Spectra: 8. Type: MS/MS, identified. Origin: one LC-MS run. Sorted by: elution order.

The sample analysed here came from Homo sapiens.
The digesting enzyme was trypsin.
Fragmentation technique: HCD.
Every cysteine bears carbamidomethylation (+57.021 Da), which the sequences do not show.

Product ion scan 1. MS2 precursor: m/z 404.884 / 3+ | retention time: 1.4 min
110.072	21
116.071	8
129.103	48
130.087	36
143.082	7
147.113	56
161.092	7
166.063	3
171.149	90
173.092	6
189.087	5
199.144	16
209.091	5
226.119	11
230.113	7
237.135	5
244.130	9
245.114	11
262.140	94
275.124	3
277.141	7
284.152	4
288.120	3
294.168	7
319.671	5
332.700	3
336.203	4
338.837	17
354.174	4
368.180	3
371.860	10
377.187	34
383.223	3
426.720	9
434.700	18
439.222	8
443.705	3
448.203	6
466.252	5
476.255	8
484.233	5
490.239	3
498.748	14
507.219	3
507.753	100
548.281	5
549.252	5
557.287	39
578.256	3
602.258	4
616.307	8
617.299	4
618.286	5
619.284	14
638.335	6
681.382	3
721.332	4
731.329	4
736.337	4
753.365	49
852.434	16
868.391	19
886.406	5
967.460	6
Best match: VVHRTATADDK
Confidence: secure
Monoisotopic mass: 1211.6258 Da
Identified fragments:
110.072	21	H immonium
116.071	8	?
129.103	48	y1-18
130.087	36	y1-17
143.082	7	?
147.113	56	y1
161.092	7	?
166.063	3	?
171.149	90	a2
173.092	6	int(TA)
189.087	5	y3^2+
199.144	16	b2
209.091	5	?
226.119	11	?
230.113	7	?
237.135	5	int(VH)
244.130	9	y2-18
245.114	11	y2-17
262.140	94	y2
275.124	3	?
277.141	7	?
284.152	4	?
288.120	3	int(TAD)
294.168	7	int(HR)
319.671	5	?
332.700	3	b6^2+
336.203	4	b3
338.837	17	y9^3+
354.174	4	?
368.180	3	?
371.860	10	y10^3+
377.187	34	?
383.223	3	b7^2+
426.720	9	?
434.700	18	?
439.222	8	y8^2+
443.705	3	?
448.203	6	y4
466.252	5	int(HRTA)
476.255	8	b9^2+
484.233	5	?
490.239	3	?
498.748	14	y9-18^2+
507.219	3	?
507.753	100	y9^2+
548.281	5	y10-18^2+
549.252	5	y5
557.287	39	y10^2+
578.256	3	?
602.258	4	?
616.307	8	?
617.299	4	?
618.286	5	?
619.284	14	?
638.335	6	?
681.382	3	?
721.332	4	y7
731.329	4	?
736.337	4	?
753.365	49	?
852.434	16	?
868.391	19	?
886.406	5	?
967.460	6	?

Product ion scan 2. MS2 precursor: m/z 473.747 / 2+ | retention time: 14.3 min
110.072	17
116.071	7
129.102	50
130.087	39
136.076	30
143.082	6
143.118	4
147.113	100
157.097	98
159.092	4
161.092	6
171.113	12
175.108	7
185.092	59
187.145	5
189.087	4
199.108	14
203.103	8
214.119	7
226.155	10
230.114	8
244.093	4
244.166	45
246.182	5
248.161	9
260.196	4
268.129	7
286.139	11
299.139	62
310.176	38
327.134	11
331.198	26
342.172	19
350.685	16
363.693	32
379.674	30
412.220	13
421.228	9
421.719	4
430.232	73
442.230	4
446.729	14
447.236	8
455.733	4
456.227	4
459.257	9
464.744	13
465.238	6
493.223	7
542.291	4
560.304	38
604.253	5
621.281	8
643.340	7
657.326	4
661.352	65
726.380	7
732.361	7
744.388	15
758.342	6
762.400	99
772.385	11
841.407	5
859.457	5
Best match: SPTTTQSPK
Confidence: secure
Monoisotopic mass: 945.4767 Da | Source protein: E3 ubiquitin-protein ligase TRIP12 (TRIP12, Q14669)
Identified fragments:
110.072	17	?
116.071	7	?
129.102	50	y1-18
130.087	39	y1-17
136.076	30	?
143.082	6	?
143.118	4	?
147.113	100	y1
157.097	98	a2
159.092	4	?
161.092	6	?
171.113	12	int(PT-28)
175.108	7	int(TT-28)
185.092	59	b2
187.145	5	?
189.087	4	?
199.108	14	int(PT)
203.103	8	int(TT)
214.119	7	?
226.155	10	y2-18
230.114	8	int(TQ)
244.093	4	?
244.166	45	y2
246.182	5	?
248.161	9	?
260.196	4	?
268.129	7	b3-18
286.139	11	b3
299.139	62	?
310.176	38	?
327.134	11	?
331.198	26	y3
342.172	19	?
350.685	16	?
363.693	32	?
379.674	30	?
412.220	13	?
421.228	9	y8-18^2+
421.719	4	y8-17^2+
430.232	73	y8^2+
442.230	4	y4-17
446.729	14	?
447.236	8	?
455.733	4	?
456.227	4	?
459.257	9	y4
464.744	13	p-18^2+
465.238	6	p-17^2+
493.223	7	?
542.291	4	y5-18
560.304	38	y5
604.253	5	?
621.281	8	?
643.340	7	y6-18
657.326	4	?
661.352	65	y6
726.380	7	?
732.361	7	?
744.388	15	y7-18
758.342	6	?
762.400	99	y7
772.385	11	?
841.407	5	?
859.457	5	y8

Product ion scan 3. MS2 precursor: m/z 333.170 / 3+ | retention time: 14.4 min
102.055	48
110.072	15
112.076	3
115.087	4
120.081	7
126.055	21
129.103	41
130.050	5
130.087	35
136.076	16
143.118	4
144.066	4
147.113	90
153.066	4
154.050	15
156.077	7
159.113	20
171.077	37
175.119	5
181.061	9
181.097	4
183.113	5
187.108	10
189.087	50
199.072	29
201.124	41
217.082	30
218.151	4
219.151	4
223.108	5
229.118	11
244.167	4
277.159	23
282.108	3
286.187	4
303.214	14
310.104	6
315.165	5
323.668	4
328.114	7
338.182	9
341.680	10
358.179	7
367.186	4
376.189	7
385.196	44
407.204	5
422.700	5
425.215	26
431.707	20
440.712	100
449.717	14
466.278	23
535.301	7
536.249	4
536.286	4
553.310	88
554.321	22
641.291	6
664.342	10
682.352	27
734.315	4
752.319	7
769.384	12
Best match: VESESYRK
Confidence: secure
Monoisotopic mass: 996.4876 Da | Source protein: Enolase-phosphatase E1 (ENOPH1, Q9UHY7)
Identified fragments:
102.055	48	E immonium
110.072	15	?
112.076	3	?
115.087	4	?
120.081	7	?
126.055	21	?
129.103	41	y1-18
130.050	5	?
130.087	35	y1-17
136.076	16	Y immonium
143.118	4	?
144.066	4	?
147.113	90	y1
153.066	4	?
154.050	15	?
156.077	7	?
159.113	20	?
171.077	37	?
175.119	5	?
181.061	9	?
181.097	4	?
183.113	5	?
187.108	10	?
189.087	50	int(ES-28)
199.072	29	int(ES-18)
201.124	41	a2
217.082	30	int(ES)
218.151	4	?
219.151	4	?
223.108	5	?
229.118	11	b2
244.167	4	?
277.159	23	y4^2+
282.108	3	?
286.187	4	y2-17
303.214	14	y2
310.104	6	?
315.165	5	?
323.668	4	?
328.114	7	?
338.182	9	?
341.680	10	y5^2+
358.179	7	?
367.186	4	?
376.189	7	y6-18^2+
385.196	44	y6^2+
407.204	5	int(SYR)
422.700	5	?
425.215	26	?
431.707	20	?
440.712	100	y7-18^2+
449.717	14	y7^2+
466.278	23	y3
535.301	7	y4-18
536.249	4	int(ESYR)
536.286	4	y4-17
553.310	88	y4
554.321	22	?
641.291	6	?
664.342	10	y5-18
682.352	27	y5
734.315	4	?
752.319	7	?
769.384	12	y6

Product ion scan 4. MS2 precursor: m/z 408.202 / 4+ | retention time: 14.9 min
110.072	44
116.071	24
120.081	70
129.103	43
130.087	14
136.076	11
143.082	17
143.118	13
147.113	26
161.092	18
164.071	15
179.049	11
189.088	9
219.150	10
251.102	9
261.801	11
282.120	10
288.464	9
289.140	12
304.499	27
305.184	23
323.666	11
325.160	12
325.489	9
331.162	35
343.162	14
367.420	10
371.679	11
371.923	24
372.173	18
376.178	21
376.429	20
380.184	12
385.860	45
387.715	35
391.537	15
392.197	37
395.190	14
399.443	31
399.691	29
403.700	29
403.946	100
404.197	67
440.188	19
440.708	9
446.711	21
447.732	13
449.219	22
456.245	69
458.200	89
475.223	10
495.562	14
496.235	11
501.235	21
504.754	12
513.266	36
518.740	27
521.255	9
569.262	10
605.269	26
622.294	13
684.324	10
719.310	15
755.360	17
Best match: ERGDFNHERGERK
Confidence: probable
Monoisotopic mass: 1628.7768 Da | Source protein: Sodium/potassium-transporting ATPase subunit beta-1 (ATP1B1, P05026)
Identified fragments:
110.072	44	H immonium
116.071	24	?
120.081	70	F immonium
129.103	43	y1-18
130.087	14	y1-17
136.076	11	?
143.082	17	?
143.118	13	?
147.113	26	y1
161.092	18	?
164.071	15	?
179.049	11	?
189.088	9	?
219.150	10	?
251.102	9	?
261.801	11	?
282.120	10	?
288.464	9	?
289.140	12	?
304.499	27	y7^3+
305.184	23	?
323.666	11	?
325.160	12	b3-18
325.489	9	?
331.162	35	?
343.162	14	?
367.420	10	?
371.679	11	?
371.923	24	?
372.173	18	?
376.178	21	?
376.429	20	?
380.184	12	?
385.860	45	?
387.715	35	y6^2+
391.537	15	y9^3+
392.197	37	?
395.190	14	?
399.443	31	?
399.691	29	?
403.700	29	p-18^4+
403.946	100	p-17^4+
404.197	67	p-17^4+ 13C
440.188	19	b4-18
440.708	9	?
446.711	21	?
447.732	13	y7-17^2+
449.219	22	?
456.245	69	y7^2+
458.200	89	b4
475.223	10	?
495.562	14	?
496.235	11	?
501.235	21	?
504.754	12	y8-17^2+
513.266	36	y8^2+
518.740	27	?
521.255	9	?
569.262	10	?
605.269	26	b5
622.294	13	?
684.324	10	?
719.310	15	b6
755.360	17	?

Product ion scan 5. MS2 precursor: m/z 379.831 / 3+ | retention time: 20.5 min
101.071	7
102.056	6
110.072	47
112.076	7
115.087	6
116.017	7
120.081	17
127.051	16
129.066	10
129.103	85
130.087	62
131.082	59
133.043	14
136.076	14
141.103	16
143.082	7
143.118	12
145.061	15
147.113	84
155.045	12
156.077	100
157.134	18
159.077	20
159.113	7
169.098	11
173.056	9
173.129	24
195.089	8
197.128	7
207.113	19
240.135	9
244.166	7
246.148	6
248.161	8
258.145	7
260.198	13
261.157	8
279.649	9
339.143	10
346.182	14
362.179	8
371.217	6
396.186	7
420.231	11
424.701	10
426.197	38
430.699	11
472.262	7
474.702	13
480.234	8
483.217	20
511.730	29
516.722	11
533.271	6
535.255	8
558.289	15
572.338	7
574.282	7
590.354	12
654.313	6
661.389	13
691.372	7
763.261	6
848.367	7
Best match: DGNCRDCIK
Confidence: secure
Monoisotopic mass: 1136.4703 Da | Source protein: Mitochondrial import receptor subunit TOM34 (TOMM34, Q15785)
Identified fragments:
101.071	7	?
102.056	6	?
110.072	47	?
112.076	7	?
115.087	6	?
116.017	7	?
120.081	17	?
127.051	16	?
129.066	10	?
129.103	85	y1-18
130.087	62	y1-17
131.082	59	?
133.043	14	C(cam) immonium
136.076	14	?
141.103	16	?
143.082	7	?
143.118	12	?
145.061	15	a2
147.113	84	y1
155.045	12	b2-18
156.077	100	?
157.134	18	?
159.077	20	?
159.113	7	?
169.098	11	?
173.056	9	b2
173.129	24	?
195.089	8	?
197.128	7	?
207.113	19	?
240.135	9	?
244.166	7	?
246.148	6	?
248.161	8	?
258.145	7	?
260.198	13	y2
261.157	8	?
279.649	9	?
339.143	10	?
346.182	14	y5^2+
362.179	8	?
371.217	6	?
396.186	7	?
420.231	11	y3
424.701	10	?
426.197	38	y6^2+
430.699	11	?
472.262	7	?
474.702	13	y7-17^2+
480.234	8	?
483.217	20	y7^2+
511.730	29	y8^2+
516.722	11	?
533.271	6	?
535.255	8	y4
558.289	15	?
572.338	7	?
574.282	7	?
590.354	12	?
654.313	6	?
661.389	13	?
691.372	7	?
763.261	6	?
848.367	7	?

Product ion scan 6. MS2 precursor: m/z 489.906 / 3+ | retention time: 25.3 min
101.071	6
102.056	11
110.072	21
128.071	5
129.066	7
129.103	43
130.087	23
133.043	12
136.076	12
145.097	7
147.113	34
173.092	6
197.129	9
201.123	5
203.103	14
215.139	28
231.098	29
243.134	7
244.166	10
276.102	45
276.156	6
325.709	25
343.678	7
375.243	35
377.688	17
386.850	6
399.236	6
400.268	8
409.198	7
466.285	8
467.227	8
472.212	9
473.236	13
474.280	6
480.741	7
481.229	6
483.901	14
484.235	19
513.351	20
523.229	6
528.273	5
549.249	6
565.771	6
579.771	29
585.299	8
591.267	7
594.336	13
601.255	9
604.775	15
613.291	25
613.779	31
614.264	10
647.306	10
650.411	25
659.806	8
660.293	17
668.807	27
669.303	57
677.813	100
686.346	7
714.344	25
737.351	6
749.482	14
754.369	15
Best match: IEREGECQRYK
Confidence: secure
Monoisotopic mass: 1466.6936 Da | Source protein: Poly [ADP-ribose] polymerase 1 (PARP1, P09874)
Identified fragments:
101.071	6	Q immonium
102.056	11	E immonium
110.072	21	?
128.071	5	?
129.066	7	?
129.103	43	y1-18
130.087	23	y1-17
133.043	12	C(cam) immonium
136.076	12	Y immonium
145.097	7	?
147.113	34	y1
173.092	6	?
197.129	9	?
201.123	5	?
203.103	14	?
215.139	28	a2
231.098	29	?
243.134	7	b2
244.166	10	?
276.102	45	?
276.156	6	?
325.709	25	?
343.678	7	?
375.243	35	?
377.688	17	y5^2+
386.850	6	?
399.236	6	b3
400.268	8	?
409.198	7	y9^3+
466.285	8	?
467.227	8	?
472.212	9	int(EREG)
473.236	13	?
474.280	6	?
480.741	7	?
481.229	6	?
483.901	14	p-18^3+
484.235	19	p-17^3+
513.351	20	?
523.229	6	?
528.273	5	b4
549.249	6	?
565.771	6	?
579.771	29	b9^2+
585.299	8	b5
591.267	7	?
594.336	13	y4
601.255	9	?
604.775	15	y9-17^2+
613.291	25	y9^2+
613.779	31	?
614.264	10	?
647.306	10	?
650.411	25	?
659.806	8	?
660.293	17	?
668.807	27	y10-18^2+
669.303	57	y10-17^2+
677.813	100	y10^2+
686.346	7	a6
714.344	25	b6
737.351	6	?
749.482	14	?
754.369	15	y5

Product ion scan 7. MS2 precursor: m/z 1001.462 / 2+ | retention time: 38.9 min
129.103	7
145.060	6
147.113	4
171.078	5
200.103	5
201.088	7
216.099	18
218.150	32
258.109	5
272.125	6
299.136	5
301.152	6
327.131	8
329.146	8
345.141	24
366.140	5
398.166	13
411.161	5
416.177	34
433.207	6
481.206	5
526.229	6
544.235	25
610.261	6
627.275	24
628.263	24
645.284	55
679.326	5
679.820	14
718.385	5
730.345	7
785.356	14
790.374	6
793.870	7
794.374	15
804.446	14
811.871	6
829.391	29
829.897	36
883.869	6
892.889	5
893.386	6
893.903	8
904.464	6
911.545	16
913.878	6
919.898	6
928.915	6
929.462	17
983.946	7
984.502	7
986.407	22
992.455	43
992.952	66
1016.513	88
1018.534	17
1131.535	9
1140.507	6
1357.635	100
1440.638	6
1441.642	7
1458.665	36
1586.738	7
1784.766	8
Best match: SGAEAQTPEDSPNRSGAEAK
Confidence: secure
Monoisotopic mass: 2000.9035 Da | Source protein: Trans-Golgi network integral membrane protein 2 (TGOLN2, O43493)
Identified fragments:
129.103	7	y1-18
145.060	6	b2
147.113	4	y1
171.078	5	?
200.103	5	int(AQ)
201.088	7	int(AE)
216.099	18	b3
218.150	32	y2
258.109	5	int(GAE)
272.125	6	int(AEA)
299.136	5	int(SPN)
301.152	6	int(AQT)
327.131	8	b4-18
329.146	8	int(EAQ)
345.141	24	b4
366.140	5	?
398.166	13	b5-18
411.161	5	?
416.177	34	b5
433.207	6	?
481.206	5	?
526.229	6	b6-18
544.235	25	b6
610.261	6	?
627.275	24	b7-18
628.263	24	b7-17
645.284	55	b7
679.326	5	y13^2+
679.820	14	?
718.385	5	y7
730.345	7	?
785.356	14	y15-17^2+
790.374	6	?
793.870	7	y15^2+
794.374	15	?
804.446	14	?
811.871	6	?
829.391	29	y16^2+
829.897	36	y16^2+ 13C
883.869	6	?
892.889	5	b18^2+
893.386	6	b18^2+ 13C
893.903	8	y17^2+
904.464	6	?
911.545	16	?
913.878	6	?
919.898	6	b19-17^2+
928.915	6	?
929.462	17	?
983.946	7	?
984.502	7	?
986.407	22	b10
992.455	43	p-18^2+
992.952	66	p-17^2+
1016.513	88	y10
1018.534	17	?
1131.535	9	y11
1140.507	6	?
1357.635	100	y13
1440.638	6	b14
1441.642	7	y14-17
1458.665	36	y14
1586.738	7	y15
1784.766	8	b18

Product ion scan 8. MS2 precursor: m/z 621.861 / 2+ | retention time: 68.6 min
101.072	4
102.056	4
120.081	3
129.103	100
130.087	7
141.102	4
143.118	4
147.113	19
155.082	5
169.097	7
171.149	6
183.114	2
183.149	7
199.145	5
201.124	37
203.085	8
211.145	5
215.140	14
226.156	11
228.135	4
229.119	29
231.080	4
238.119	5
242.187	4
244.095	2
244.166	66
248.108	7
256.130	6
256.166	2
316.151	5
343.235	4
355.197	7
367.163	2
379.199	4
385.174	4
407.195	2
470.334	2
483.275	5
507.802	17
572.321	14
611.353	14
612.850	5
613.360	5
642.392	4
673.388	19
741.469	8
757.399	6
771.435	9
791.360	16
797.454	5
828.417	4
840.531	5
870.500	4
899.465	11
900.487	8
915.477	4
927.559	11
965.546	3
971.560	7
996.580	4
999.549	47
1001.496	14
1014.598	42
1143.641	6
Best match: VESSVVRIEPK
Confidence: secure
Monoisotopic mass: 1241.6980 Da | Source protein: Dimethyladenosine transferase (DIMT1, Q9UNQ2)
Identified fragments:
101.072	4	?
102.056	4	E immonium
120.081	3	?
129.103	100	y1-18
130.087	7	y1-17
141.102	4	?
143.118	4	?
147.113	19	y1
155.082	5	?
169.097	7	?
171.149	6	int(VV-28)
183.114	2	?
183.149	7	?
199.145	5	int(VV)
201.124	37	a2
203.085	8	?
211.145	5	?
215.140	14	?
226.156	11	y2-18
228.135	4	?
229.119	29	b2
231.080	4	?
238.119	5	?
242.187	4	?
244.095	2	?
244.166	66	y2
248.108	7	?
256.130	6	?
256.166	2	?
316.151	5	b3
343.235	4	?
355.197	7	y3-18
367.163	2	?
379.199	4	?
385.174	4	b4-18
407.195	2	?
470.334	2	?
483.275	5	?
507.802	17	y9^2+
572.321	14	y10^2+
611.353	14	?
612.850	5	p-18^2+
613.360	5	?
642.392	4	y5
673.388	19	?
741.469	8	y6
757.399	6	?
771.435	9	?
791.360	16	?
797.454	5	?
828.417	4	?
840.531	5	y7
870.500	4	b8
899.465	11	?
900.487	8	?
915.477	4	?
927.559	11	y8
965.546	3	?
971.560	7	a9
996.580	4	y9-18
999.549	47	b9
1001.496	14	?
1014.598	42	y9
1143.641	6	y10